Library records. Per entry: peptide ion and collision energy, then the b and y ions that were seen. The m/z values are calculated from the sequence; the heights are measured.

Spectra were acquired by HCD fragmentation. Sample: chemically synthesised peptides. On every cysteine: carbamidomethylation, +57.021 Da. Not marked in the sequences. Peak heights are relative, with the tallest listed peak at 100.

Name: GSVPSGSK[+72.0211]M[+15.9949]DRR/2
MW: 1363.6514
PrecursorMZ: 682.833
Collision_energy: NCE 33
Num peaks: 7
145.061 47 b2
175.119 100 y1
244.129 6 b3
341.182 20 b4
428.214 14 b5
485.235 8 b6
572.267 19 b7

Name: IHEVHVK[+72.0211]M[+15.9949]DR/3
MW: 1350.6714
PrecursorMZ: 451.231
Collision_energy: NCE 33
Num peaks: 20
175.119 100 y1
240.134 5 b4++
251.150 84 b2
290.146 13 y2
308.664 14 b5++
319.152 7 y4++
368.687 20 y5++
380.193 39 b3
437.181 27 y3
437.216 93 y6++
479.261 7 b4
486.750 19 y7++
551.271 36 y8++
616.320 9 b5
619.801 47 y9++
637.297 69 y4
736.366 66 y5
873.425 34 y6
972.493 23 y7
1101.536 14 y8

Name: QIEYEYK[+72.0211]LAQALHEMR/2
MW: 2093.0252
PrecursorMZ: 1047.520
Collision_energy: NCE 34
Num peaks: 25
175.119 24 y1
242.150 27 b2
306.159 31 y2
371.193 30 b3
435.202 17 y3
534.256 7 b4
572.261 37 y4
634.843 3 y10++
663.298 9 b5
685.345 22 y5
716.374 3 y11++
756.382 34 y6
826.362 4 b6
862.427 2 y13++
884.441 44 y7
955.478 100 y8
1026.478 4 b7
1068.562 97 y9
1139.562 2 b8
1210.599 3 b9
1268.678 59 y10
1431.741 61 y11
1560.784 33 y12
1723.847 22 y13
1852.890 20 y14

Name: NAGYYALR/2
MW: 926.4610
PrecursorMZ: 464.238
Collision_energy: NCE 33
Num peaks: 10
175.119 40 y1
186.087 36 b2
243.109 10 b3
288.203 9 y2
359.240 31 y3
407.216 3 y7++
522.303 51 y4
685.367 24 y5
742.388 100 y6
813.425 19 y7

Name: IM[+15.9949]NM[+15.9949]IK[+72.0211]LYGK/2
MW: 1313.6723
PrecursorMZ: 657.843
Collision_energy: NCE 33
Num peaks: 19
147.113 32 y1
204.134 100 y2
261.127 39 b2
367.198 98 y3
375.170 44 b3
397.245 3 y6++
470.762 3 y7++
480.282 71 y4
522.205 30 b4
527.784 5 y8++
601.301 18 y9++
635.289 11 b5
680.398 71 y5
793.482 51 y6
835.405 12 b6
940.517 16 y7
948.489 6 b7
1054.560 78 y8
1201.596 9 y9

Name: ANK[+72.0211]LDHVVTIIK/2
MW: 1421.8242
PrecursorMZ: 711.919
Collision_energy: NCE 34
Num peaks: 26
147.113 99 y1
186.087 17 b2
260.197 74 y2
373.281 7 y3
376.190 5 b6++
386.203 100 b3
425.725 6 b7++
474.329 27 y4
475.259 7 b8++
499.287 8 b4
525.783 14 b9++
573.397 20 y5
614.314 4 b5
619.379 28 y10++
672.465 10 y6
676.401 17 y11++
751.373 44 b6
809.524 25 y7
850.442 61 b7
924.551 36 y8
949.510 46 b8
1037.635 36 y9
1050.558 58 b9
1163.642 27 b10
1237.751 9 y10
1276.726 16 b11

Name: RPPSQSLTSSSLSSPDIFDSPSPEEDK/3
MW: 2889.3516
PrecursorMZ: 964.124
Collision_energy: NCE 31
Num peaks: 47
147.113 26 y1
254.161 14 b2
262.140 23 y2
327.172 27 b6++
391.182 12 y3
434.238 27 b8++
438.246 3 b4
477.754 3 b9++
502.214 8 y9++
520.225 13 y4
521.270 11 b10++
564.786 9 b11++
566.305 4 b5
617.278 65 y5
621.328 8 b12++
632.291 7 y11++
653.337 5 b6
664.844 18 b13++
704.310 10 y6
708.360 22 b14++
738.330 59 y13++
766.421 48 b7
781.846 11 y14++
801.362 94 y7
814.400 6 b16++
867.468 40 b8
870.942 20 b17++
888.395 72 y8
954.500 18 b9
1001.989 9 b19++
1003.421 44 y9
1041.532 5 b10
1045.505 3 b20++
1128.564 29 b11
1150.490 100 y10
1241.648 43 b12
1263.574 18 y11
1328.680 21 b13
1378.601 26 y12
1415.713 45 b14
1475.654 79 y13
1512.765 4 b15
1562.686 10 y14
1627.792 4 b16
1649.718 11 y15
1740.876 2 b17
1762.802 4 y16

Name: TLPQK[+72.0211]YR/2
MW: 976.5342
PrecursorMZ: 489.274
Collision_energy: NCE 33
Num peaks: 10
175.119 7 y1
215.139 9 b2
333.682 1 y4++
338.182 5 y2
382.208 77 y5++
438.751 1 y6++
538.298 23 y3
666.357 35 y4
763.410 100 y5
876.494 1 y6

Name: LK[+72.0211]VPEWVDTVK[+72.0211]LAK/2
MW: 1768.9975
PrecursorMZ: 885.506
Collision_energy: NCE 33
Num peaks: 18
147.113 2 y1
218.150 3 y2
314.207 100 b2
331.234 3 y3
413.276 26 b3
531.350 12 y4
630.419 3 y5
679.372 8 y11++
728.906 2 y12++
731.466 9 y6
825.451 1 b6
846.493 11 y7
945.562 9 y8
1131.641 12 y9
1140.594 4 b9
1260.683 5 y10
1357.736 66 y11
1456.805 9 y12

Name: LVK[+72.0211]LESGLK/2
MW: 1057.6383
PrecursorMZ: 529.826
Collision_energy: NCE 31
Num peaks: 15
147.113 32 y1
213.160 36 b2
260.197 1 y2
317.218 7 y3
400.232 1 b7++
404.250 21 y4
413.276 17 b3
423.750 24 y7++
473.284 30 y8++
526.360 1 b4
533.293 31 y5
646.377 54 y6
799.456 5 b7
846.493 100 y7
945.562 21 y8

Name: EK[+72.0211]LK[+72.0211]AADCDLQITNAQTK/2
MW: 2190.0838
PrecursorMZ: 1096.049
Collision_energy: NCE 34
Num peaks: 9
147.113 23 y1
248.160 45 y2
330.166 100 b2
376.219 31 y3
443.250 76 b3
447.256 56 y4
561.299 34 y5
662.347 97 y6
775.431 57 y7

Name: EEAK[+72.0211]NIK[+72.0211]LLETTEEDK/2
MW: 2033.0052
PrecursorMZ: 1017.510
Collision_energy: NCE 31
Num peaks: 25
147.113 23 y1
259.092 34 b2
262.140 13 y2
391.182 7 y3
520.225 9 y4
530.246 15 b4
539.269 1 y9++
621.273 24 y5
644.289 11 b5
695.869 3 y11++
722.320 54 y6
757.373 17 b6
851.363 51 y7
852.949 11 y13++
957.489 8 b7
964.447 36 y8
1070.573 5 b8
1077.531 84 y9
1183.657 3 b9
1277.647 100 y10
1312.699 5 b10
1390.731 22 y11
1504.774 38 y12
1704.890 19 y13
1775.927 5 y14

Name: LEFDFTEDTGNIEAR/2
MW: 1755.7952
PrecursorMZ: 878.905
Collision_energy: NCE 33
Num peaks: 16
175.119 31 y1
243.134 95 b2
246.156 38 y2
375.199 20 y3
390.202 9 b3
488.283 9 y4
505.229 19 b4
602.326 7 y5
659.347 32 y6
760.395 76 y7
875.422 63 y8
1004.464 67 y9
1105.512 100 y10
1252.580 55 y11
1367.607 37 y12
1514.676 27 y13

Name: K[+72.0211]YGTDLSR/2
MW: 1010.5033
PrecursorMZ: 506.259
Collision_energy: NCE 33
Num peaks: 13
175.119 6 y1
262.151 3 y2
364.187 5 b2
375.235 16 y3
406.201 1 y7++
421.208 3 b3
490.262 5 y4
522.256 1 b4
591.310 7 y5
637.283 1 b5
648.331 100 y6
750.367 1 b6
811.394 48 y7